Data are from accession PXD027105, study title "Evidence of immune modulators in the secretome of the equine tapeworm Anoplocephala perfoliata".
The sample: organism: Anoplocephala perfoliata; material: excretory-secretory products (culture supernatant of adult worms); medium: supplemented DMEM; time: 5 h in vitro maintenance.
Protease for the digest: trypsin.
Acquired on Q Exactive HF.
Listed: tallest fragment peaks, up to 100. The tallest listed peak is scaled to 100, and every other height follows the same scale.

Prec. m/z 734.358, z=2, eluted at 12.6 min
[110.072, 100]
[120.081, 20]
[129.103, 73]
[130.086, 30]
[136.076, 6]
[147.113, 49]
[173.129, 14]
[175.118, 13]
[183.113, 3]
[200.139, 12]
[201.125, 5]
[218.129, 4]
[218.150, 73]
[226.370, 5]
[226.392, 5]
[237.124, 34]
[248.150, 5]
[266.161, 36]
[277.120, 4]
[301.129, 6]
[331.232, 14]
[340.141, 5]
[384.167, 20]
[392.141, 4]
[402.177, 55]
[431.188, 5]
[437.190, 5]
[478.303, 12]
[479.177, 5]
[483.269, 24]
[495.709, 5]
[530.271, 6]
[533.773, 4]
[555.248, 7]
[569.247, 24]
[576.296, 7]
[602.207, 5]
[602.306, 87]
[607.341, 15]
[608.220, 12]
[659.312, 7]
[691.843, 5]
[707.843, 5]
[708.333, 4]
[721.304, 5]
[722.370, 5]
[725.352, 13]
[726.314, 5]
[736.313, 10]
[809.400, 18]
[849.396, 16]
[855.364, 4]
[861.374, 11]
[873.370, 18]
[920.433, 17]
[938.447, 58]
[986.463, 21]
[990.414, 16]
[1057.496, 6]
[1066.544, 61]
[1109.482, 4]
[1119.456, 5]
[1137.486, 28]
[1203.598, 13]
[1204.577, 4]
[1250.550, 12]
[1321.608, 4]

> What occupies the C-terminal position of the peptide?
It is lysine (K).

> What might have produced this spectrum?
1. TYHKESDEFIAK: 0.99

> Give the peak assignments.
110.072 (immonium H), 602.306 (y10^2), 129.103 (y1-H2O), 218.150 (y2), 1066.544 (y9), 938.447 (y8), 402.177 (b3), 147.113 (y1), 266.161 (int(HK)), 237.124 (a2), 130.086 (y1-NH3), 1137.486 (b9), 569.247 (b9^2), 384.167 (b3-H2O), 120.081 (immonium F), 809.400 (y7), 920.433 (y8-H2O), 990.414 (b8), 607.341 (y5), 331.232 (y3), 1203.598 (y10), 725.352 (prec-H2O^2), 200.139 (y2-H2O), 1250.550 (b10), 478.303 (y4), 861.374 (b7), 659.312 (b5), 136.076 (immonium Y), 530.271 (b4), 301.129 (int(YH)), 1119.456 (b9-H2O), 479.177 (int(SDEF)), 201.125 (y2-NH3), 495.709 (b8^2), 722.370 (y6), 431.188 (b7^2), 1109.482 (a9), 533.773 (y9^2), 1321.608 (b11), 392.141 (int(DEF)), 277.120 (int(EF))

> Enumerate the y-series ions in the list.
y1, y2, y3, y4, y5, y6, y7, y8, y9 and y10.

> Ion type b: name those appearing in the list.
b3, b4, b5, b7, b8, b9, b10 and b11.

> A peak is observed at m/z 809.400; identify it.
The signal at m/z 809.400 is annotated y7: the last 7 residues (SDEFIAK), charge 1+.